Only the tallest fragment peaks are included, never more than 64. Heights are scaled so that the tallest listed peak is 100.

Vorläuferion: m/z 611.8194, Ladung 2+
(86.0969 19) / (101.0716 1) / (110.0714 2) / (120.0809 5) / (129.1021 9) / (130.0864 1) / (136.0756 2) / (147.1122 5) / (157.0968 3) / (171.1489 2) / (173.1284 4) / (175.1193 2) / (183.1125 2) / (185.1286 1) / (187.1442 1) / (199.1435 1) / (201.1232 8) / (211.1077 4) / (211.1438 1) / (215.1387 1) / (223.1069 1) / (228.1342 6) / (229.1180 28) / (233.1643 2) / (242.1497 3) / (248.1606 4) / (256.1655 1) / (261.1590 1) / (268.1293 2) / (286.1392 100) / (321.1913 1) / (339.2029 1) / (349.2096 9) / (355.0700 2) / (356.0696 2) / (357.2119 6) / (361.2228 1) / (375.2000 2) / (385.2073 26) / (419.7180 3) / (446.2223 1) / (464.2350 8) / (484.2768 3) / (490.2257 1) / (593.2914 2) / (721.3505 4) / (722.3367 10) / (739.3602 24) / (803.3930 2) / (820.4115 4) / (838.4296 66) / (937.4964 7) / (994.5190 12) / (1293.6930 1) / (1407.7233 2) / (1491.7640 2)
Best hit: [Formyl]-SLGVVQFDTTK 75%; or S[Formyl]LGVVQFDTTK 10%
The peaks do not settle the modification site.
Annotated peaks, taking the likeliest candidate:
* 86.10 = immonium L/I
* 101.07 = immonium Q
* 120.08 = immonium F
* 129.10 = y1-H2O
* 130.09 = y1-NH3
* 147.11 = y1
* 157.10 = internal GV
* 171.15 = internal VV-CO
* 199.14 = internal VV
* 201.12 = a2
* 211.11 = b2-H2O
* 228.13 = internal VQ
* 229.12 = b2
* 248.16 = y2
* 256.17 = internal GVV
* 268.13 = b3-H2O
* 286.14 = b3
* 349.21 = y3
* 357.21 = a4
* 375.20 = internal VQF
* 385.21 = b4
* 419.72 = y7++
* 446.22 = y4-H2O
* 464.24 = y4
* 484.28 = b5
* 490.23 = internal VQFD
* 593.29 = y5-H2O
* 721.35 = y6-H2O
* 722.34 = y6-NH3
* 739.36 = y6
* 820.41 = y7-H2O
* 838.43 = y7
* 937.50 = y8
* 994.52 = y9

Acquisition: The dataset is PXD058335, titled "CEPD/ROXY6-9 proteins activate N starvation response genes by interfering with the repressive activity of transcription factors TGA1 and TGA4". The sample was sourced from Arabidopsis thaliana. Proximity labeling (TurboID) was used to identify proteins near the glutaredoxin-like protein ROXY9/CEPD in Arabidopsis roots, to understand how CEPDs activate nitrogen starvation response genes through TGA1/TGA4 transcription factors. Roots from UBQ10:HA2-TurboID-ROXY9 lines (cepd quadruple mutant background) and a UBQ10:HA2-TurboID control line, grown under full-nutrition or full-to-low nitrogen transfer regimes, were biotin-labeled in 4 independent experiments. Sample conditions: strain: Col-0; material: root; treatment: biotin 150 µM, 1 h; extract: streptavidin pull-down of biotinylated proteins. The enzyme used for digestion was trypsin. What were the spectra measured on? Q Exactive HF. Peaks come from MaxQuant's processed lists, in which most multiply charged fragments are given as 1+.